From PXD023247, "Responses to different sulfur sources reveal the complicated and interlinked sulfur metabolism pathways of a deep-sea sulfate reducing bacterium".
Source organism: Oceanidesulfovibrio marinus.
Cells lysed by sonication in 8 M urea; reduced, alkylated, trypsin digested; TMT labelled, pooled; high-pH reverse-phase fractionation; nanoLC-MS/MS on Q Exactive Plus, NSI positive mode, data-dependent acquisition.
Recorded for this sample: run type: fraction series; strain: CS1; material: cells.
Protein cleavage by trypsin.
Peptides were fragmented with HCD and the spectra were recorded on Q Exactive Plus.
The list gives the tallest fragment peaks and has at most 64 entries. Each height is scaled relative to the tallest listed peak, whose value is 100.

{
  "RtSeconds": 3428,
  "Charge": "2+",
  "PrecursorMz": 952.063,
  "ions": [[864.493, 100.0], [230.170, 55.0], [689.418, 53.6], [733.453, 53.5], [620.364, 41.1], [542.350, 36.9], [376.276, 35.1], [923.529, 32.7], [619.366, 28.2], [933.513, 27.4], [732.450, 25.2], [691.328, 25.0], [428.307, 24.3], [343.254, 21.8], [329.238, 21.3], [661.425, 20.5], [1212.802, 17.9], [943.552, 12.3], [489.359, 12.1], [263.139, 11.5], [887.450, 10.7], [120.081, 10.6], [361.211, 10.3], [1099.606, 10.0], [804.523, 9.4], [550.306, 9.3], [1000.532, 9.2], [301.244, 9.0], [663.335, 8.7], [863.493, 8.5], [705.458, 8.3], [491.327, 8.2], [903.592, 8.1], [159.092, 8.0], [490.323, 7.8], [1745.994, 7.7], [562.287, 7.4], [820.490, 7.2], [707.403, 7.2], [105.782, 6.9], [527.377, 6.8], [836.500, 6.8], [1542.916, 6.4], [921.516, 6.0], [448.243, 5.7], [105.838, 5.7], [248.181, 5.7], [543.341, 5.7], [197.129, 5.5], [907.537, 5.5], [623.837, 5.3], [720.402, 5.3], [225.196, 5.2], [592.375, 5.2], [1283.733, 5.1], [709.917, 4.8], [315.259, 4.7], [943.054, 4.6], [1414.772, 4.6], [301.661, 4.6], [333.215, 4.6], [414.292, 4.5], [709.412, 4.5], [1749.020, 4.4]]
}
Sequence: [TMT6plex]-MSNEPVIVLAMLK[TMT6plex]
P(correct): 0.99
Lower-ranked matches: none
Mods: a TMT 6/10/11-plex tag on the N-terminus and a TMT 6/10/11-plex tag on K13
Calculated monoisotopic mass: 1902.1088 Da
Intensity explained: 27%
Bond coverage: 10 of 12
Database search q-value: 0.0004
Precursor neutral mass: 1902.111 Da
Termini: one end was not made by the enzyme
Residues whose order the peaks leave open: P5-V6, L9-A10
Annotation:
| m/z | ion |
|---|---|
| 230.170 | whole tag |
| 333.215 | a1 |
| 361.211 | b1 |
| 376.276 | y1 |
| 448.243 | b2 |
| 489.359 | y2 |
| 562.287 | b3 |
| 663.335 | a4 |
| 691.328 | b4 |
| 804.523 | y5 |
| 887.450 | b6 |
| 903.592 | y6 |
| 943.054 | precursor-H2O++ |
| 943.552 | precursor-NH3++ |
| 1000.532 | b7 |
| 1099.606 | b8 |
| 1212.802 | y9 |
| 1283.733 | b10 |
| 1414.772 | b11 |
| 1542.916 | y12 |